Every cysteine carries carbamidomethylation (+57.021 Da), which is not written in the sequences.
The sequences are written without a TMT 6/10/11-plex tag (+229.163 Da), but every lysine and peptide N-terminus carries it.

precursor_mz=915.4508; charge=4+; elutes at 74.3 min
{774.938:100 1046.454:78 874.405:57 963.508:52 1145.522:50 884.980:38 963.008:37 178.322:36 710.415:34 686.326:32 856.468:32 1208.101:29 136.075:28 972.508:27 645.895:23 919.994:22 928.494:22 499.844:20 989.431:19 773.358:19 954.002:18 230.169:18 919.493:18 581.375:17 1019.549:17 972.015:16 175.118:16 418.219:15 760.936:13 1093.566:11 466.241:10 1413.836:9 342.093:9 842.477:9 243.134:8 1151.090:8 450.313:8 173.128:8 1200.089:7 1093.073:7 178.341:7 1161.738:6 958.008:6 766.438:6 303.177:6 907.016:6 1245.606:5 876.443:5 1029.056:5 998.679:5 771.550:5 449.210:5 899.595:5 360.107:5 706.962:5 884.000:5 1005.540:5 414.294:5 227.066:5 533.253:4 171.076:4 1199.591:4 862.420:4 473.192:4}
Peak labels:
- 175.118: y1
- 303.177: y2
- 466.241: y3
- 686.326: y5
- 773.358: y6
- 874.405: y7
- 989.431: y8
- 1046.454: y9
- 1145.522: y10
- 414.294: b2
- 771.550: b3
- 998.679: b5
- 499.844: b5++
- 1161.738: b6
- 581.375: b6++
- 645.895: b7++
- 710.415: b8++
- 774.938: b9++
- 856.468: b10++
- 884.980: b11++
- 928.494: b12++
- 972.015: b13++
- 1093.073: b15++
- 1208.101: b17++
- 449.210: y3-NH3
- 919.493: b12-H2O++
- 963.008: b13-H2O++
- 1019.549: b14-H2O++
- 1199.591: b17-NH3++
- 243.134: int(LE)
- 136.075: immonium Y
- 230.169: cleaved tag
- 919.994: b12-H2O++ iso1
- 963.508: b13-H2O++ iso1
- 1093.566: b15++ iso1
- 1200.089: b17-NH3++ iso1
Matches:
- AIKQVYEEEYGSSLEDDVVGDTSGYYQR 0.99
Modified residues: only the fixed ones; Monoisotopic mass: 3657.7728 Da; Organism: Homo sapiens

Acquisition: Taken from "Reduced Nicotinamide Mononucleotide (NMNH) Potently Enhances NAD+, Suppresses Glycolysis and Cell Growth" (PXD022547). This sample is of Homo sapiens origin. Experimental condition: material: cultured cells. Protease used: trypsin. Setup: Orbitrap Fusion Lumos, HCD.